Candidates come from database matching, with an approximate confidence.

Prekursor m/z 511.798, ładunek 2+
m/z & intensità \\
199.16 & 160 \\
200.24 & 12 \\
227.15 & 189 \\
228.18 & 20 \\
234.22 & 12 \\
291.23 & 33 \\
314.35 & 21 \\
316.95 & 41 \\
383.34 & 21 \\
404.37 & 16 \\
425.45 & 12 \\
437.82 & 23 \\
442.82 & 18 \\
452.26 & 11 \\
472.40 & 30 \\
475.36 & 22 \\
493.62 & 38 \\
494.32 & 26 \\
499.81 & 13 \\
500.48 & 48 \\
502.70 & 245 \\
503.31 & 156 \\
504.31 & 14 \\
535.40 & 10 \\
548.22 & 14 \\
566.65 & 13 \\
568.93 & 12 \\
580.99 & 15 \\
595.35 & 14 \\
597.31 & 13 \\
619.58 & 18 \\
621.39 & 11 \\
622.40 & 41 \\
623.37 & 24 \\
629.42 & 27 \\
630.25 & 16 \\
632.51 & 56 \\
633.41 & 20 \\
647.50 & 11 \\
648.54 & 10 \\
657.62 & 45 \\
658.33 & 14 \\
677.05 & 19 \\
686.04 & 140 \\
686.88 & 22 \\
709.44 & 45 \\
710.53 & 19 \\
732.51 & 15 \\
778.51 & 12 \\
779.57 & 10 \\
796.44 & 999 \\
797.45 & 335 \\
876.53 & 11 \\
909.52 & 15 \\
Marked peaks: y3 +GSK at 291.23, y5 +AI at 475.36, y6 +F at 622.40, y7 +S at 709.44, y8 +S at 796.44, b2 +II at 227.15, b3 +S at 314.35, b4-H2O at 383.34, a2 at 199.16, prec-H2O++ at 502.70, y7 isotope at 710.53, y8 isotope at 797.45
Suggested sequence: IISSFAIGSK
Posterior probability: 99%
PTMs: none; Formula: C47H79N11O14; Matched intensity: 66%; Bond coverage: 5 of 9; Order taken from the database: A6-I7, G8-K10

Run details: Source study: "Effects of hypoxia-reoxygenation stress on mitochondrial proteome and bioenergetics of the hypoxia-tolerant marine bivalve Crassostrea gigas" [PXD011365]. The sample under study is from Magallana gigas. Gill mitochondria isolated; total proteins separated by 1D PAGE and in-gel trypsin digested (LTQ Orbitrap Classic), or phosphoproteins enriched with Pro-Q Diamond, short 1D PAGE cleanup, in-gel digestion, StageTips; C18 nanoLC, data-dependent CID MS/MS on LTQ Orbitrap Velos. Recorded for this sample: material: gill mitochondria; extract: phosphoprotein-enriched mitochondrial proteins. For digestion, trypsin was used. Fragment tolerance: 0.5 m/z.